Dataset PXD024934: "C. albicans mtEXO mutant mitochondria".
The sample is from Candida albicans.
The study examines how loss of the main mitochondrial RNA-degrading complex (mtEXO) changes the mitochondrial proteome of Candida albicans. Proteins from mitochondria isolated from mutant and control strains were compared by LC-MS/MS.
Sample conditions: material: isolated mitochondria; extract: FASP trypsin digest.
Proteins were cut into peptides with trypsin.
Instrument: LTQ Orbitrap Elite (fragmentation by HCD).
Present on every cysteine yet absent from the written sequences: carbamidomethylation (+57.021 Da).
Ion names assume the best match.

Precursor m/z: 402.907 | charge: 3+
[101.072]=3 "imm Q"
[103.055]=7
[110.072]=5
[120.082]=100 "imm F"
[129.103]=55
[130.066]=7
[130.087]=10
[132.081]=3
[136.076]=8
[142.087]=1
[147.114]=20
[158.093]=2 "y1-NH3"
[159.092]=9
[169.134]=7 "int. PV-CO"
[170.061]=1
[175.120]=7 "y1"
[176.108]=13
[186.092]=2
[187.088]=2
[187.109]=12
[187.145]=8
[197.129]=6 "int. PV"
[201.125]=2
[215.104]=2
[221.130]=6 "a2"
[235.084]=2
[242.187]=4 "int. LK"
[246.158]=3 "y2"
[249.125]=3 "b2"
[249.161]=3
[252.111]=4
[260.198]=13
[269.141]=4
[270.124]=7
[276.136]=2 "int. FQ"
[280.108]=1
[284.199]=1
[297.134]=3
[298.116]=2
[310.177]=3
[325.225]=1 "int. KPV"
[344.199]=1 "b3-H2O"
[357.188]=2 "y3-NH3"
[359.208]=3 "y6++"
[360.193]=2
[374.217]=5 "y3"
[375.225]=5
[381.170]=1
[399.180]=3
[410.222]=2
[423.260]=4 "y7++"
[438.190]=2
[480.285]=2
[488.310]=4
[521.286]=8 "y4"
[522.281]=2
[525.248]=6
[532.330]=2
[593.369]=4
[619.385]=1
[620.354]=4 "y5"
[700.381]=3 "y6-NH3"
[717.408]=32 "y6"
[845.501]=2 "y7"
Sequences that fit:
1) FTLKPVFQAR - 99%
Elemental formula: C58H91N15O13; Share of listed intensity explained: 46%; Backbone bonds with an ion: 8 of 9; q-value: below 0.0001; Source protein: Vacuolar transporter chaperone complex subunit 4 (VTC4, Q59PH5); Location: 148-157; Protein's organism: Candida albicans; Order taken from the database: F1-T2